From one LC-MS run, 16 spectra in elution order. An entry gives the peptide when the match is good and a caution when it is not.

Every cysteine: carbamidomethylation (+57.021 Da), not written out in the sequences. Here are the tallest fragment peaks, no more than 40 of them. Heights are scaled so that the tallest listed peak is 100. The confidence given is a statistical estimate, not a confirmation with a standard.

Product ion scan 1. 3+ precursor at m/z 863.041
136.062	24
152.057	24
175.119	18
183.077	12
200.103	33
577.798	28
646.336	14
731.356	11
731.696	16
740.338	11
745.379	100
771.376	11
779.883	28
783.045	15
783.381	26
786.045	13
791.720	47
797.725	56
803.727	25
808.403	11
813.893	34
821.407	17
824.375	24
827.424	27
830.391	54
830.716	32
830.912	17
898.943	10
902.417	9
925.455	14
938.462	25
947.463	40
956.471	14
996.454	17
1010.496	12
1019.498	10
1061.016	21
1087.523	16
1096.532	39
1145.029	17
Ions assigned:
175.12: y_1
183.08: b_2-NH3
200.10: b_2
577.80: y_11 2+
646.34: y_12 2+
745.38: y_14 2+
779.88: y_15-H3PO4 2+
827.42: y_7
830.39: p-H3PO4 3+
898.94: y_17-H3PO4 2+
947.46: y_18-H3PO4 2+
996.45: y_18 2+
1019.50: y_20-H3PO4 2+
Peptide candidates:
1. AQAT[+79.9663]GSPHTS[+79.9663]PTHGGGRPMPMPVR [70%]
2. AQATGS[+79.9663]PHTS[+79.9663]PTHGGGRPMPMPVR [15%]
3. something else [15%]

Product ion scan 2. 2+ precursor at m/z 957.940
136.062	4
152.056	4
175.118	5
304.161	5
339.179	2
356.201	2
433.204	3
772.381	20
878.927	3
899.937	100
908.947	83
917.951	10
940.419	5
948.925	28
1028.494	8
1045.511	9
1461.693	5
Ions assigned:
175.12: y_1
304.16: y_2
339.18: b_3-NH3
356.20: b_3
433.20: y_3
772.38: y_6
908.95: p-H3PO4 2+
948.93: p-H2O 2+
1045.51: b_11-H3PO4
1461.69: y_14-H3PO4
Peptide candidates:
1. QARPGPQSPGS[+79.9663]PLEEER [75%]
2. QARPGPQS[+79.9663]PGSPLEEER [15%]

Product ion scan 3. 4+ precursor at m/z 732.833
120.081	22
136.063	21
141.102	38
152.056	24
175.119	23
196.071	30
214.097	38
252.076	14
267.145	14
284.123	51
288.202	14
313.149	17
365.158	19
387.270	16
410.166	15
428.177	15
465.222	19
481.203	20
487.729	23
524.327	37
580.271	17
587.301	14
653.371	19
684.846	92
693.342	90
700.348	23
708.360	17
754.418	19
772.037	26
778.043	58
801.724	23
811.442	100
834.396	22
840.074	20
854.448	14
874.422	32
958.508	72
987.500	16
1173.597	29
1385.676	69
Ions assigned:
120.08: imm. F
175.12: y_1
284.12: DAP internal
288.20: y_2
313.15: b_4-H3PO4
387.27: y_3
428.18: b_5-H3PO4
524.33: y_4
587.30: y_10 2+
653.37: y_5
693.34: y_12 2+
754.42: y_6
778.04: y_20 3+
801.72: y_21 3+
811.44: y_7
958.51: y_8
1173.60: y_10
1385.68: y_12
Peptide candidates:
1. GS[+79.9663]SVDAPPRPCHTTPDSQFGTEHVLR [40%]
2. GSS[+79.9663]VDAPPRPCHTTPDSQFGTEHVLR [35%]
3. GSSVDAPPRPCHTT[+79.9663]PDSQFGTEHVLR [20%]

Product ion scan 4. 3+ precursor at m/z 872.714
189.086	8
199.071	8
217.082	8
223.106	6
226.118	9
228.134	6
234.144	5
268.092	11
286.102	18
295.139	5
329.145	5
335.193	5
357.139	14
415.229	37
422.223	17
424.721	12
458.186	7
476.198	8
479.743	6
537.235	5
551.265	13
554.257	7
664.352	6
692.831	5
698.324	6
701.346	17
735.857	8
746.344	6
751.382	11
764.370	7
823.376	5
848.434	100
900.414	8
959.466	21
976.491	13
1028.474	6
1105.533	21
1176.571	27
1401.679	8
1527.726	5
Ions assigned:
189.09: a_2
199.07: b_2-H2O
217.08: b_2
226.12: PQ internal
234.14: y_2
286.10: b_3-H2O
329.15: QAE internal
335.19: y_3
357.14: b_4-H2O
422.22: y_4
424.72: y_8 2+
458.19: b_5-H2O
476.20: b_5
479.74: y_9-H2O 2+
551.27: y_5
554.26: PQAEQ internal
664.35: y_6
692.83: y_13-NH3 2+
701.35: y_13 2+
735.86: y_14-H3PO4 2+
751.38: y_7
764.37: y_15-H3PO4 2+
848.43: y_8
959.47: y_9-NH3
976.49: y_9
1105.53: y_10
1176.57: y_11
1401.68: y_13
1527.73: y_15-H3PO4
Peptide candidates:
1. DTSATSQSVNGS[+79.9663]PQAEQPSLESTSK [95%]

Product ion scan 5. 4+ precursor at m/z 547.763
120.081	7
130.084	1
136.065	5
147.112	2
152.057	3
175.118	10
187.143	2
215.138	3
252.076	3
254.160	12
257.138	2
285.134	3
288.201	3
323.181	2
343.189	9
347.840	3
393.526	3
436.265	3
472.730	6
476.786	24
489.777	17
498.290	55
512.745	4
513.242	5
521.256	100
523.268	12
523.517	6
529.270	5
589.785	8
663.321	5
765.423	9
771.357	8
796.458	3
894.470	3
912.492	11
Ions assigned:
120.08: imm. F
175.12: y_1
254.16: b_2
257.14: FH-CO internal
285.13: FH internal
323.18: b_3-H3PO4
343.19: y_5 2+
347.84: y_9 3+
393.53: y_10 3+
436.27: b_4-H3PO4
472.73: y_8 2+
512.75: y_9-NH3 2+
513.24: PGSDR internal
521.26: y_9 2+
523.27: p-H3PO4 4+
523.52: p-H3PO4 4+ isotope
529.27: y_4
589.79: y_10 2+
663.32: y_11 2+
765.42: b_7-H3PO4
771.36: y_13 2+
912.49: b_8-H3PO4
Peptide candidates:
1. RPS[+79.9663]LLSEFHPGSDRPQER [98%]
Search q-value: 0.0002

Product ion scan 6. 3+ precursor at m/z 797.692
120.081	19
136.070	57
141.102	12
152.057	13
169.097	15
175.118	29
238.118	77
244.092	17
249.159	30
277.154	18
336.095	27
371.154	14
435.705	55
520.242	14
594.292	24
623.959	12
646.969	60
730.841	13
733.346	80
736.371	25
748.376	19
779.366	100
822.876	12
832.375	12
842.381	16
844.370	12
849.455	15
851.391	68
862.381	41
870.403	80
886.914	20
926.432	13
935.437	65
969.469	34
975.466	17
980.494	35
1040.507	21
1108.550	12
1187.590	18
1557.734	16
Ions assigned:
120.08: imm. F
169.10: b_2-H3PO4
175.12: y_1
336.10: S[+79.9663]PA internal
371.15: PSAD internal
435.71: y_8 2+
594.29: y_11 2+
730.84: y_14 2+
733.35: y_7
779.37: y_15 2+
822.88: y_16 2+
842.38: y_17-H2O 2+
851.39: y_17 2+
870.40: y_8
886.91: y_18 2+
926.43: y_19-H2O 2+
935.44: y_19 2+
969.47: y_9
1040.51: y_10
1557.73: y_15
Peptide candidates:
1. VS[+79.9663]PASPAGSPSADFAVHGESLGDR [75%]
2. VSPAS[+79.9663]PAGSPSADFAVHGESLGDR [25%]

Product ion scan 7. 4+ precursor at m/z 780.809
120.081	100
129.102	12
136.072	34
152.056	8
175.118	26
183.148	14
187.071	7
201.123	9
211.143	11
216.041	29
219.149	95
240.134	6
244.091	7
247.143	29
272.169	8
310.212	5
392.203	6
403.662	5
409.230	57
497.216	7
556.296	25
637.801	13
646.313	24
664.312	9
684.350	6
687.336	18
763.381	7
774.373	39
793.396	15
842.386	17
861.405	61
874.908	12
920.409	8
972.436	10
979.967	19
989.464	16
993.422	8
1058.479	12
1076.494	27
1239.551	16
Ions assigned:
120.08: imm. F
175.12: y_1
187.07: EG internal
219.15: a_2
244.09: EN internal
247.14: b_2
392.20: y_3-NH3
409.23: y_3
556.30: y_4
687.34: y_5
774.37: y_6
861.41: y_7
972.44: y_8-NH3
989.46: y_8
1058.48: y_9-H2O
1076.49: y_9
1239.55: y_10
Peptide candidates:
1. FVEGVDS[+79.9663]DYHDENMYYSQSSMFPHR [45%]
2. FVEGVDSDY[+79.9663]HDENMYYSQSSMFPHR [30%]
3. FVEGVDSDYHDENMY[+79.9663]YSQSSMFPHR [15%]

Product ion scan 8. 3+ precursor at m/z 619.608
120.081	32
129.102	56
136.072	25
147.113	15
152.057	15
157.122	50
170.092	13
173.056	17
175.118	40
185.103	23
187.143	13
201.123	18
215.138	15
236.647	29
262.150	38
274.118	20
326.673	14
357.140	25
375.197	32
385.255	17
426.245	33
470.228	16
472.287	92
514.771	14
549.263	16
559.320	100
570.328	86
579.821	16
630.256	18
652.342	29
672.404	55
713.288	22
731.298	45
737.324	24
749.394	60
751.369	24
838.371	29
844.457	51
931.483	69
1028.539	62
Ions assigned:
173.06: GD internal
175.12: y_1
201.12: LS internal
236.65: y_4 2+
262.15: y_2
357.14: PSGD internal
470.23: b_5-H3PO4
472.29: y_4
514.77: y_10 2+
559.32: y_5
630.26: b_6-H3PO4
672.40: y_6
731.30: b_7-H3PO4
844.46: y_8
931.48: y_9
1028.54: y_10
Peptide candidates:
1. ALS[+79.9663]TDCTPSGDLSPLSR [55%]
2. ALST[+79.9663]DCTPSGDLSPLSR [40%]

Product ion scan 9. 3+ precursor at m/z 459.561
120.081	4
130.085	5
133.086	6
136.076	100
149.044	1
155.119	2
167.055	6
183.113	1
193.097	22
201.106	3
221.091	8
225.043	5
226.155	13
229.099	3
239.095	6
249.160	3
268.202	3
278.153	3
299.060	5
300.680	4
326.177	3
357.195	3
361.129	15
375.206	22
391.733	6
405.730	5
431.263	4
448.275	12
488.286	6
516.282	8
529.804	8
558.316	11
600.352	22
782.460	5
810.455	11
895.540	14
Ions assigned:
130.09: y_1-NH3
136.08: imm. Y
193.10: a_2
201.11: PM-CO internal
221.09: b_2
226.16: PK internal
229.10: PM internal
278.15: y_2
300.68: y_5 2+
357.20: y_3-H2O
375.21: y_3
391.73: y_7-H3PO4 2+
448.28: y_8-H3PO4 2+
529.80: y_9-H3PO4 2+
558.32: y_10-H3PO4 2+
600.35: y_5
782.46: y_7-H3PO4
895.54: y_8-H3PO4
Peptide candidates:
1. YGYLS[+79.9663]LPKPMK [99%]

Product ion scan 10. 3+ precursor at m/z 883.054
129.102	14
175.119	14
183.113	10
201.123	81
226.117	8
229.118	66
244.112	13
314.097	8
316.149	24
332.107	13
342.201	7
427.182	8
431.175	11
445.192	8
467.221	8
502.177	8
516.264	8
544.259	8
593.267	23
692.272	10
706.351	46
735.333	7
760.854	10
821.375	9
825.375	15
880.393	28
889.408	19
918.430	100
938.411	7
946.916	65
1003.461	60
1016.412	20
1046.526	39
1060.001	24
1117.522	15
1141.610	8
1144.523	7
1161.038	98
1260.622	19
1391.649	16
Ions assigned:
175.12: y_1
201.12: a_2
229.12: b_2
314.10: ESD-H2O internal
316.15: b_3
332.11: ESD internal
342.20: DLL internal
431.18: b_4
445.19: ESDL internal
467.22: y_3
502.18: DQEE internal
516.26: a_5
544.26: b_5
593.27: y_5-H3PO4
706.35: y_6-H3PO4
760.85: y_13-H3PO4 2+
821.38: y_7-H3PO4
825.38: y_14-H3PO4 2+
889.41: y_15-H3PO4 2+
918.43: y_8-H3PO4
946.92: y_16-H3PO4 2+
1003.46: y_17-H3PO4 2+
1016.41: y_8
1046.53: y_9-H3PO4
1060.00: y_18-H3PO4 2+
1117.52: y_19-H3PO4 2+
1161.04: y_20-H3PO4 2+
1260.62: y_11-H3PO4
1391.65: y_12-H3PO4
Peptide candidates:
1. VESDLLDQEEMVDKPDIGS[+79.9663]YER [99%]
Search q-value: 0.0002

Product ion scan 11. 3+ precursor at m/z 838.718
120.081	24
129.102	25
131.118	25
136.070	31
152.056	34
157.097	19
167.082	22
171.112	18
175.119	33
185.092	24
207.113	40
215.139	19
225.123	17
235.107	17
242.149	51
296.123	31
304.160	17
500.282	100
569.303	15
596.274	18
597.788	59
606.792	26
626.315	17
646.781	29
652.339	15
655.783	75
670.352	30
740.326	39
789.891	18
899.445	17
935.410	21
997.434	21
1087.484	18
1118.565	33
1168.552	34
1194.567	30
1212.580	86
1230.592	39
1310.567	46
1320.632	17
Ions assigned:
120.08: imm. F
129.10: GV-CO internal
157.10: GV internal
167.08: SP-H2O internal
171.11: IG internal
175.12: y_1
185.09: SP internal
207.11: a_2
235.11: b_2
304.16: y_2
500.28: y_4
569.30: y_5-H3PO4
606.79: y_11-H3PO4 2+
646.78: y_11-H2O 2+
655.78: y_11 2+
670.35: y_6-H3PO4
935.41: b_9
997.43: y_8
1212.58: y_11-H3PO4
1310.57: y_11
Peptide candidates:
1. SFNSDSPSIIGVPSETQTS[+79.9663]PVER [90%]

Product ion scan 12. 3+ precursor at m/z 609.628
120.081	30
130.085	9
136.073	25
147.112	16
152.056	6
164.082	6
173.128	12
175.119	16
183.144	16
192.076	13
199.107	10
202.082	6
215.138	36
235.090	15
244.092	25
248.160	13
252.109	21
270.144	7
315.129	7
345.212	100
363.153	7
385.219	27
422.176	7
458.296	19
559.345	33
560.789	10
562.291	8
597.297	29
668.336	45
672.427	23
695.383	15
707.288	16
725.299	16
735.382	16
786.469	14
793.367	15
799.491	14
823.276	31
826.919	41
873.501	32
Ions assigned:
120.08: imm. F
130.09: y_1-NH3
147.11: y_1
199.11: PT internal
202.08: SN internal
215.14: LT internal
248.16: y_2
252.11: b_2
345.21: y_3
422.18: b_4-H3PO4
458.30: y_4
559.35: y_5
672.43: y_6
786.47: y_7
823.28: b_7-H2O
873.50: y_8
Peptide candidates:
1. NHS[+79.9663]TSFSLSNLTLPTK [35%]
2. NHSTS[+79.9663]FSLSNLTLPTK [30%]
3. NHST[+79.9663]SFSLSNLTLPTK [20%]
4. NHSTSFS[+79.9663]LSNLTLPTK [10%]

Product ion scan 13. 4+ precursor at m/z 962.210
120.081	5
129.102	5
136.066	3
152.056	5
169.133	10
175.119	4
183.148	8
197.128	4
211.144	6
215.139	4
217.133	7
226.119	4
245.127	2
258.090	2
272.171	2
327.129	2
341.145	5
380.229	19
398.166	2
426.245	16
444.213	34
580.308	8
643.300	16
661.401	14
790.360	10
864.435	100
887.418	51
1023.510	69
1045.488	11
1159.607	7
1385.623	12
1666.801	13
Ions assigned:
120.08: imm. F
169.13: PV-CO internal
175.12: y_1
183.15: PL-CO internal
197.13: PV internal
211.14: PL internal
217.13: PF-CO internal
226.12: PGA internal
245.13: PF internal
258.09: CP internal
327.13: b_4-H2O
341.15: PGAD internal
380.23: PPGK internal
398.17: b_5-H2O
426.25: y_4
444.21: y_8 2+
643.30: y_6
790.36: y_7
887.42: y_8
1023.51: y_21 2+
1045.49: y_10
1385.62: y_14
1666.80: y_17
Peptide candidates:
1. EGGTASVATGPDS[+79.9663]PSPVPLPPGKPALPGADGTPFGCPPGR [25%]
2. EGGTASVATGPDSPS[+79.9663]PVPLPPGKPALPGADGTPFGCPPGR [25%]
3. EGGTAS[+79.9663]VATGPDSPSPVPLPPGKPALPGADGTPFGCPPGR [5%]
4. something else [45%]

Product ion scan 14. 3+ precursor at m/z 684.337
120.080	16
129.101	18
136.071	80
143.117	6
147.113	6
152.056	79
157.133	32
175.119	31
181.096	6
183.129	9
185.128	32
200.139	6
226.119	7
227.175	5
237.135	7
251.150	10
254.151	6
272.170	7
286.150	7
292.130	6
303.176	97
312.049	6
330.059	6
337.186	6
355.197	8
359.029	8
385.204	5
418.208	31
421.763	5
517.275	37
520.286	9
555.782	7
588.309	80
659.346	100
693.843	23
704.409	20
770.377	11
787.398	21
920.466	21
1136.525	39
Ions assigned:
157.13: a_2
175.12: y_1
185.13: b_2
237.14: VH internal
251.15: HL internal
254.15: b_3-H3PO4
286.15: y_3-NH3
292.13: YQ internal
303.18: y_3
355.20: b_4-H3PO4
385.20: y_8-H2O 2+
418.21: y_4
517.28: y_5
588.31: y_6
659.35: y_7
693.84: y_13 2+
704.41: b_7-H3PO4
770.38: y_8-NH3
787.40: y_8
920.47: y_18-H3PO4 2+
1136.53: y_11
Peptide candidates:
1. LAS[+79.9663]TLVHLGEYQAAVDGAR [70%]
2. LAST[+79.9663]LVHLGEYQAAVDGAR [25%]

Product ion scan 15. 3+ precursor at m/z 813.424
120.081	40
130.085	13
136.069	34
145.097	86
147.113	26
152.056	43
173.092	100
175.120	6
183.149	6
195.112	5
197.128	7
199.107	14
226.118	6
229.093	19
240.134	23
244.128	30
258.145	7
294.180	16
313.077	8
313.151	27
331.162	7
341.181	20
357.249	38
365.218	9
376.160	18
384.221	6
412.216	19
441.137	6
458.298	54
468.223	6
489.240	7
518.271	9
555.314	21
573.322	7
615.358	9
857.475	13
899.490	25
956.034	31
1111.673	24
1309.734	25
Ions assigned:
120.08: imm. F
130.09: y_1-NH3
145.10: a_2
147.11: y_1
173.09: b_2
199.11: TP internal
226.12: b_3-H2O
229.09: NN internal
240.13: ASV-H2O internal
244.13: b_3
258.15: ASV internal
313.15: b_4-H2O
331.16: b_4
357.25: y_3
376.16: NNF internal
412.22: b_5-H2O
458.30: y_4
555.31: y_5-H2O
573.32: y_5
899.49: y_16-H3PO4 2+
956.03: y_17-H3PO4 2+
1111.67: y_10
1309.73: y_12-H3PO4
Peptide candidates:
1. TAASVLNNFIES[+79.9663]PSKLLDTPIK [98%]
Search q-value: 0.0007

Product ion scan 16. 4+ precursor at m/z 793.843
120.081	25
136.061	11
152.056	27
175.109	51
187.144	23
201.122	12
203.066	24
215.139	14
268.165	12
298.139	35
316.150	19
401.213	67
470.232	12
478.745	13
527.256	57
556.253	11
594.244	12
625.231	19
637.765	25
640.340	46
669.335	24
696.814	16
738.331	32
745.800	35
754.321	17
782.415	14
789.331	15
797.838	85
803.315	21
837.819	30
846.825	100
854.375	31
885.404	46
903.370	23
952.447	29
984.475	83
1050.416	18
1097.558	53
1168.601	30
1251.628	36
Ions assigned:
120.08: imm. F
187.14: TL-CO internal
201.12: SL internal
203.07: b_2
215.14: TL internal
298.14: b_3-H2O
316.15: b_3
401.21: y_3
470.23: y_4-H3PO4
527.26: y_5-H3PO4
594.24: y_10-H3PO4 2+
625.23: y_5
637.77: y_11-H3PO4 2+
640.34: y_6-H3PO4
738.33: b_7
745.80: y_13-H3PO4 2+
789.33: p-H2O 4+
803.32: y_14-H3PO4 2+
846.83: y_15-H3PO4 2+
885.40: b_8
903.37: y_16-H3PO4 2+
984.48: b_9
1050.42: y_9-H3PO4
1097.56: b_10
1168.60: b_11
1251.63: b_12-H2O
Peptide candidates:
1. DSLLDGHFVLATLSDTDSHS[+79.9663]QDLGS[+79.9663]PER [98%]

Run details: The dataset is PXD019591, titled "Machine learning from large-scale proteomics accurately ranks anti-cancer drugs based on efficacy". The sample was taken from Homo sapiens. The sample: material: cancer cell line. The peptides result from digestion with trypsin. Tandem mass spectra were obtained on Q Exactive Plus.